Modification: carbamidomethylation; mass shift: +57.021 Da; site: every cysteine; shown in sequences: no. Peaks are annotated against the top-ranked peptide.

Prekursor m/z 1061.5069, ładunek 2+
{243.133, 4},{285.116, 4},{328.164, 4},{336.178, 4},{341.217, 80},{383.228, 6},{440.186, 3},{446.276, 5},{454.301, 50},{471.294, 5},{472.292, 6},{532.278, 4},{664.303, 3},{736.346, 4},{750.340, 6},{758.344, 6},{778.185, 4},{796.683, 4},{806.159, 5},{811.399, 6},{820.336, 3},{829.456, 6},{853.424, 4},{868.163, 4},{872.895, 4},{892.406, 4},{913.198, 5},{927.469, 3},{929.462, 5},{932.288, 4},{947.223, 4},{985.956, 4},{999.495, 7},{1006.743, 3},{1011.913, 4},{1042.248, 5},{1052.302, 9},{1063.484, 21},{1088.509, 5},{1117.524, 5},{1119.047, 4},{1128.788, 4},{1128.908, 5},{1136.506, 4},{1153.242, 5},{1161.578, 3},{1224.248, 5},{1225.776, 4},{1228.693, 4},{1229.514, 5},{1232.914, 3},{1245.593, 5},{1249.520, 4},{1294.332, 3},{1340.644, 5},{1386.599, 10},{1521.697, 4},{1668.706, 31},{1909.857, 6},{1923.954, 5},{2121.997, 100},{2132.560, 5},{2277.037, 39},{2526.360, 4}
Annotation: 341.217 is b3, 446.276 is y3, 454.301 is b4, 1668.706 is y13, 1909.857 is y15, 2121.997 is parent
First choice: IVQIPFCGEIDCEDWIK 90%
Monoisotopic mass: 2120.9911 Da | Mass error: +3.8 ppm | Intensity explained: 46% | Bonds covered: 4 of 16 | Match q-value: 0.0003 | Precursor neutral mass: 2120.999 Da | Order not shown by the fragments: I1-V2, P5-D14, W15-K17

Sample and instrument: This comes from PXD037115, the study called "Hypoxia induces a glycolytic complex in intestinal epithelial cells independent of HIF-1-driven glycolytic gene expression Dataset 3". The sample comes from Homo sapiens. Experimental condition: strain: Caco-2; material: cells. Protein digestion was performed with trypsin. The mass spectrometer was Q Exactive. Fragment m/z values are singly charged equivalents where a charge could be assigned, and as recorded otherwise.